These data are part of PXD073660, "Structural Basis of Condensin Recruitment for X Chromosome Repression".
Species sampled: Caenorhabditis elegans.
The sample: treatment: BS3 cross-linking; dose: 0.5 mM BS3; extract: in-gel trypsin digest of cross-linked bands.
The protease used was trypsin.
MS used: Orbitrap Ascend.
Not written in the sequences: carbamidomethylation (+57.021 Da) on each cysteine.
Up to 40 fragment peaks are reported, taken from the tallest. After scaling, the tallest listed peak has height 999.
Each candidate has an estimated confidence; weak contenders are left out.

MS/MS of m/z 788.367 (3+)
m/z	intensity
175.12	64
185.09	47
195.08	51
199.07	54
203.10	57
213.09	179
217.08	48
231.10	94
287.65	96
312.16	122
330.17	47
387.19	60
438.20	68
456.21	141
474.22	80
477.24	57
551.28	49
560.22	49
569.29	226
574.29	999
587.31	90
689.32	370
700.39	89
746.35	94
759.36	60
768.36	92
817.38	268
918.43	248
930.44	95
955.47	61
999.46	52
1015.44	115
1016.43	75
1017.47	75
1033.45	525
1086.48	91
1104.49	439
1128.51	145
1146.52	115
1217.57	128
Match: [+42.0106]-STVGSILDDSELADTQDPSTNR - 0.85
Modified residues: acetylation on the N-terminus
Explained intensity: 91%
Cleavages seen: 17 of 21
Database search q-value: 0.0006
Protein match: Condensin complex subunit capg-1 (capg-1, G5EFJ4)
Residues: 479-500
Taxon: Caenorhabditis elegans
Order not shown by the fragments: S1-T2, S19-N21
Peak assignments:
y1 175.12
PS internal 185.09
SE-H2O internal 199.07
a2 203.10
b2-H2O 213.09
SE internal 217.08
b2 231.10
y5++ 287.65
b3-H2O 312.16
b3 330.17
b4 387.19
b5-H2O 456.21
b5 474.22
y4 477.24
b6-H2O 569.29
y5 574.29
b6 587.31
y6 689.32
b7 700.39
y7 817.38
y8 918.43
b9 930.44
b10-H2O 999.46
y9-H2O 1015.44
y9-NH3 1016.43
b10 1017.47
y9 1033.45
y10-H2O 1086.48
y10 1104.49
b11-H2O 1128.51
b11 1146.52
y11 1217.57